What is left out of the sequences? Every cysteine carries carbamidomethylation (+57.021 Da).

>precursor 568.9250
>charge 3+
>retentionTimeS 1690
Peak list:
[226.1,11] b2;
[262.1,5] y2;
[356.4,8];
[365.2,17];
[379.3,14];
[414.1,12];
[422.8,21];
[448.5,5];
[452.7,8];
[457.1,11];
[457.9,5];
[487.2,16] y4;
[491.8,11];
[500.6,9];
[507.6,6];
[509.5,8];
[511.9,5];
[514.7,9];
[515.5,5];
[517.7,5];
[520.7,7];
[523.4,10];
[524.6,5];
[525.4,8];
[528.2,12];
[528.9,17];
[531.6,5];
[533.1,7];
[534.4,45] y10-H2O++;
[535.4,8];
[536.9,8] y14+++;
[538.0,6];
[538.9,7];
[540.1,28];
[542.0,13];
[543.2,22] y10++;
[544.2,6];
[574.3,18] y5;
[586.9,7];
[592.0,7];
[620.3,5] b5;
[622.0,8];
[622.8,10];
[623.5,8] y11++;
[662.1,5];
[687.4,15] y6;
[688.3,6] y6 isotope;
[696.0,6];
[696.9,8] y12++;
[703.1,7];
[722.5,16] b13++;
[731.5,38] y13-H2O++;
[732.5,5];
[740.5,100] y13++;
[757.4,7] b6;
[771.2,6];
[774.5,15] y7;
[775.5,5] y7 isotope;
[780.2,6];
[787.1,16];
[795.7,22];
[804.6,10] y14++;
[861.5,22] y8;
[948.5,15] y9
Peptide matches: {"PQSFCHSSSISPQDK": "99%"}
PTMs: only the fixed ones; Chemical formula: C71H109N21O26S; Residues whose order the peaks leave open: P12-Q13, D14-K15

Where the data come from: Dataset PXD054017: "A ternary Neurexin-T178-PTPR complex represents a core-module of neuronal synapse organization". The study covers Mus musculus and Rattus norvegicus. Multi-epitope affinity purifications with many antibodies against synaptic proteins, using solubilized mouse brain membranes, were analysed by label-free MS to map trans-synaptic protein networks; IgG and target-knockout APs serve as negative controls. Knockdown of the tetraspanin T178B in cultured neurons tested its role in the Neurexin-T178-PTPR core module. Sample conditions: material: brain membrane fraction; treatment: affinity purification with anti-NRX3; method: Orbitrap Elite, CID top10. Enzyme: trypsin. For these spectra the fragmentation method was CID. Fragment m/z values are accurate only to about 0.5.